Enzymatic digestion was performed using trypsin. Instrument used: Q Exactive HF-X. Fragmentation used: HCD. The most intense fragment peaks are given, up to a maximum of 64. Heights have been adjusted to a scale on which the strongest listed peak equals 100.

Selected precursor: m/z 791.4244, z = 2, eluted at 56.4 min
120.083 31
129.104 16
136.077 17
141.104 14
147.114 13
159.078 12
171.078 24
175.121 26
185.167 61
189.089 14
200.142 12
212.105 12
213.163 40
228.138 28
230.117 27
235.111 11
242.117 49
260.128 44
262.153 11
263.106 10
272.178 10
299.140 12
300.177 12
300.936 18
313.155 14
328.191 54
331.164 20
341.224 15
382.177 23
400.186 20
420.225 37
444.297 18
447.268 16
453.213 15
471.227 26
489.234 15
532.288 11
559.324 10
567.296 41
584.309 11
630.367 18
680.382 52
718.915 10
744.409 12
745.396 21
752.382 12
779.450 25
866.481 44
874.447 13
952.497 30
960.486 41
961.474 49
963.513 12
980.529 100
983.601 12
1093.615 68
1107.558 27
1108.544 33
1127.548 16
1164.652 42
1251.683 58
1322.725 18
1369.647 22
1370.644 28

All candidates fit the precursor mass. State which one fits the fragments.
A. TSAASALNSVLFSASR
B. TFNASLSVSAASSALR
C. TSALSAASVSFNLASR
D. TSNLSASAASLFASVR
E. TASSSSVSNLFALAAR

Best fit: A

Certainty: very strong, 99%
Assignments: imm. F (120.083), int. SA (159.078), b2-H2O (171.078), y1 (175.121), int. VL-CO (185.167), b2 (189.089), int. LN-CO (200.142), int. SAA-H2O (212.105), int. VL (213.163), int. LN (228.138), int. SAA (230.117), int. FS (235.111), b3-H2O (242.117), b3 (260.128), y2 (262.153), b4-H2O (313.155), b4 (331.164), b5-H2O (400.186), y4 (420.225), int. SVLF (447.268), b6-H2O (471.227), b6 (489.234), y5 (567.296), b7-H2O (584.309), y6 (680.382), y7 (779.450), y8 (866.481), y9 (980.529), y10 (1093.615), y11 (1164.652), y12 (1251.683), y13 (1322.725)